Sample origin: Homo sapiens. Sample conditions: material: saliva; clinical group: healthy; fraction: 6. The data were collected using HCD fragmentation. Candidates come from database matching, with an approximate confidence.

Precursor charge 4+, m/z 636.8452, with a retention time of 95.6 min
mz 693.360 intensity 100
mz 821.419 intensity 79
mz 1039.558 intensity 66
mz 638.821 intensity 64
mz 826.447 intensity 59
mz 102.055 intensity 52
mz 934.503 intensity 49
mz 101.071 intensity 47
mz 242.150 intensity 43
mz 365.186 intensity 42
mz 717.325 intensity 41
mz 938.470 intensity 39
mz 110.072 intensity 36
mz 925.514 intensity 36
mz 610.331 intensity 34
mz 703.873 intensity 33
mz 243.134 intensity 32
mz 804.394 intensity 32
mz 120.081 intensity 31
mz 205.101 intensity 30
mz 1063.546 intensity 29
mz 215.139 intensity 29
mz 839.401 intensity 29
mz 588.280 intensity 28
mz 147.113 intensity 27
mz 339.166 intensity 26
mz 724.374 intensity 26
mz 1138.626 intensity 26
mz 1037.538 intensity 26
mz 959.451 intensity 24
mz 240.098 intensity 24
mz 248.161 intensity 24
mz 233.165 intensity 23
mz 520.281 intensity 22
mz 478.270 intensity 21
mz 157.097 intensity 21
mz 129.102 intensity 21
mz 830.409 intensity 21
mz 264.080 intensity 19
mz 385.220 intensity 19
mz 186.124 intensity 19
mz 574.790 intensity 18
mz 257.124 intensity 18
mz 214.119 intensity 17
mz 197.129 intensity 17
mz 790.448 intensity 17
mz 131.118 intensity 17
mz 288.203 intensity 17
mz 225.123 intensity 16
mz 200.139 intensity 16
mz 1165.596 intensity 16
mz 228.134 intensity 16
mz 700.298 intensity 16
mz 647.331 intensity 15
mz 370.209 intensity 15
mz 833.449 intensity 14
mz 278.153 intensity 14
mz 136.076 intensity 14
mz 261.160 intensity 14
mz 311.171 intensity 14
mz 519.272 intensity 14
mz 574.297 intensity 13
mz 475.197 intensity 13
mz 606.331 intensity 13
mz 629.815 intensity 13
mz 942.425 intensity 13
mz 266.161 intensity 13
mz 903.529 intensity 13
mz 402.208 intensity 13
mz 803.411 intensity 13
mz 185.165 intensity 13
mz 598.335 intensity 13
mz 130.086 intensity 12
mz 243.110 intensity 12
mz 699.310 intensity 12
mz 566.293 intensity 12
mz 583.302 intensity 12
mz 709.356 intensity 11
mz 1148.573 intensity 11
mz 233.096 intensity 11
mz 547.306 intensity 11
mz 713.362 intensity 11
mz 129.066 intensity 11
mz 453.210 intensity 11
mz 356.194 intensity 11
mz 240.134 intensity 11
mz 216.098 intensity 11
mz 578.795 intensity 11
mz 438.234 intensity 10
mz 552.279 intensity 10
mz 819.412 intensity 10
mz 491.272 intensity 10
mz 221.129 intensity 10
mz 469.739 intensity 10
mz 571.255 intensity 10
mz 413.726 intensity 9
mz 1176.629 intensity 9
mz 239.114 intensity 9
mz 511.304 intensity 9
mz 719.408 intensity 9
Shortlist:
* IFIHSLDVNVIQQVVDNPQHKT [near certain]
Modified residues: none
Elemental formula: C114H182N32O34
Calculated monoisotopic mass: 2543.3496 Da
Mass error: +0.8 ppm
Intensity explained: 40%
Bonds covered: 16 of 21
Species: Homo sapiens
Measured neutral mass: 2543.352 Da
Order taken from the database: I1-F2, I3-H4, L6-D7, P18-Q19, K21-T22
Annotated peaks: 1039.558 is b9+ | 638.821 is y11-NH3++ | 826.447 is b7+ | 102.055 is y1-H2O+ | 101.071 is Imm-Q | 938.470 is y8+ | 110.072 is Imm-H | 925.514 is b8+ | 610.331 is y5+ | 703.873 is y12++ | 120.081 is Imm-F | 839.401 is y7+ | 724.374 is y6+ | 1138.626 is b10+ | 1037.538 is y9+ | 248.161 is y2+ | 233.165 is a2+ | 520.281 is b9++ | 385.220 is y3+ | 574.790 is y10-NH3++ | 1165.596 is y10+ | 647.331 is y11++ | 370.209 is IQQ internal | 261.160 is b2+ | 519.272 is y9++ | 574.297 is y10-H2O++ | 598.335 is b5+ | 583.302 is y10++ | 1148.573 is y10-NH3+ | 453.210 is HSLD internal | 356.194 is QQV internal | 491.272 is PQHK internal | 469.739 is y8++ | 413.726 is b7++ | 511.304 is b4+